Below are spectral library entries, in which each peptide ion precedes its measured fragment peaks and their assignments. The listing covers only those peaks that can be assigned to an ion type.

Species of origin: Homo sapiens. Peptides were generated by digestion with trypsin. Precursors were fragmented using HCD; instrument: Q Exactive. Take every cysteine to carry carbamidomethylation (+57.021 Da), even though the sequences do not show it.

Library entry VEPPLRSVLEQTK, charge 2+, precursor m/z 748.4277
101.071 0.01 "Q immonium"
102.055 0.02 "E immonium"
129.102 0.08 "y1-H2O"
130.086 0.03 "y1-NH3"
147.113 0.07 "y1"
201.123 0.12 "a2"
229.118 0.11 "b2"
230.149 0.02 "y2-H2O"
248.160 0.10 "y2"
358.208 0.03 "y3-H2O"
359.192 0.03 "y3-NH3"
376.219 0.03 "y3"
505.259 0.03 "y4"
552.311 0.01 "b10-NH3(2+)"
585.846 0.03 "y10(2+)"
618.344 0.02 "y5"
625.365 0.08 "y11-H2O(2+)"
625.859 0.12 "y11-NH3(2+)"
634.370 1.00 "y11(2+)"
689.886 0.02 "y12-H2O(2+)"
698.893 0.04 "y12(2+)"
739.417 0.02 "precursor-H2O(2+)"
739.919 0.03 "precursor-NH3(2+)"
878.503 0.02 "b8"
991.591 0.03 "b9"
1092.637 0.02 "a10"
1103.612 0.01 "b10-NH3"
1120.634 0.09 "b10"
1170.679 0.07 "y10"
1220.700 0.02 "a11"
1248.692 0.07 "b11"
1267.736 0.17 "y11"
1321.743 0.02 "a12"
1349.736 0.03 "b12"
Confidence: very strong, 99%

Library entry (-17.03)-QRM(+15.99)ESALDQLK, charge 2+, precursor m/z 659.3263
101.071 0.07 "Q immonium"
104.053 0.19 "M immonium"
129.102 0.29 "y1-H2O"
130.086 0.13 "y1-NH3"
147.113 0.21 "y1"
260.196 0.13 "y2"
268.139 0.06 "b2"
370.244 0.07 "y3-H2O"
371.229 0.11 "y3-NH3"
388.253 0.07 "y3"
408.190 0.02 "b7(2+)"
503.280 0.07 "y4"
616.361 0.06 "y5"
627.326 1.00 "precursor-CH4SO(2+)"
638.285 0.05 "b6-CH4SO"
702.284 0.14 "b6"
751.368 0.06 "b7-CH4SO"
815.371 0.13 "b7"
866.397 0.26 "b8-CH4SO"
930.394 0.30 "b8"
994.454 0.18 "b9-CH4SO"
1058.453 0.22 "b9"
1107.536 0.10 "b10-CH4SO"
1143.536 0.05 "a10"
1171.542 0.11 "b10"
Confidence: very strong, 99%

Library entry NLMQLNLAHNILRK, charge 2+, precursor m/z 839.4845
101.071 0.09 "Q immonium"
104.053 0.31 "M immonium"
110.072 0.12 "H immonium"
129.102 0.14 "y1-H2O"
147.113 0.07 "y1"
200.139 0.99 "a2"
228.134 0.98 "b2"
260.106 0.26 "int. MQ"
303.214 0.15 "y2"
331.180 0.07 "a3"
342.148 0.06 "b3-NH3"
356.192 0.09 "int. QLN"
359.175 0.54 "b3"
373.191 0.11 "int. LMQ"
416.298 0.16 "y3"
470.206 0.08 "b4-NH3"
487.233 0.28 "b4"
529.381 0.12 "y4"
596.369 0.09 "y10(2+)"
600.318 0.18 "b5"
643.425 0.34 "y5"
651.887 0.14 "y11-NH3(2+)"
652.387 0.17 "y11-NH3(2+) iso1"
660.400 0.14 "y11(2+)"
717.404 0.12 "y12-NH3(2+)"
725.918 0.49 "y12(2+)"
766.430 0.13 "b13(2+)"
766.927 0.14 "b13(2+) iso1"
780.482 0.59 "y6"
782.463 0.12 "y13(2+)"
827.445 0.09 "b7"
830.478 0.09 "precursor-H2O(2+)"
830.971 0.48 "precursor-NH3(2+)"
834.497 0.06 "y7-NH3"
851.520 0.76 "y7"
964.604 0.41 "y8"
1035.535 0.07 "b9"
1061.619 0.13 "y9-NH3"
1078.646 1.00 "y9"
1174.710 0.08 "y10-NH3"
1191.729 0.85 "y10"
1302.768 0.13 "y11-NH3"
1319.790 0.67 "y11"
1450.830 0.35 "y12"
Confidence: very strong, 99%

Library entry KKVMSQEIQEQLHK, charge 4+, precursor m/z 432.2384
101.071 0.84 "Q immonium"
102.055 0.65 "E immonium"
104.053 0.47 "M immonium"
110.071 0.97 "H immonium"
129.102 0.72 "b2(2+)"
130.086 0.42 "y1-NH3"
147.113 0.56 "y1"
216.098 0.30 "int. SQ"
240.098 0.21 "int. QE-H2O"
240.170 0.15 "b2-NH3"
242.149 0.17 "int. IQ"
251.150 0.42 "int. LH"
254.647 0.15 "y4-NH3(2+)"
258.108 0.27 "int. QE"
266.161 0.55 "y2-H2O"
284.172 1.00 "y2"
287.671 0.20 "b5(2+)"
339.239 0.22 "b3-NH3"
345.140 0.16 "int. SQE"
382.706 0.19 "y6-H2O(2+)"
383.197 0.45 "y6-NH3(2+)"
397.255 0.42 "y3"
407.710 0.31 "b7-NH3(2+)"
416.222 0.25 "b7(2+)"
448.252 0.53 "y7(2+)"
472.765 0.17 "b8(2+)"
503.769 0.23 "y8-H2O(2+)"
508.288 0.37 "y4-NH3"
525.313 0.34 "y4"
568.292 0.18 "y9-NH3(2+)"
636.350 0.30 "y5-H2O"
654.356 0.81 "y5"
764.405 0.17 "y6-H2O"
765.387 0.76 "y6-NH3"
782.413 0.57 "y6"
814.410 0.33 "b7-NH3"
831.437 0.35 "b7"
895.494 0.16 "y7"
Confidence: very strong, 99%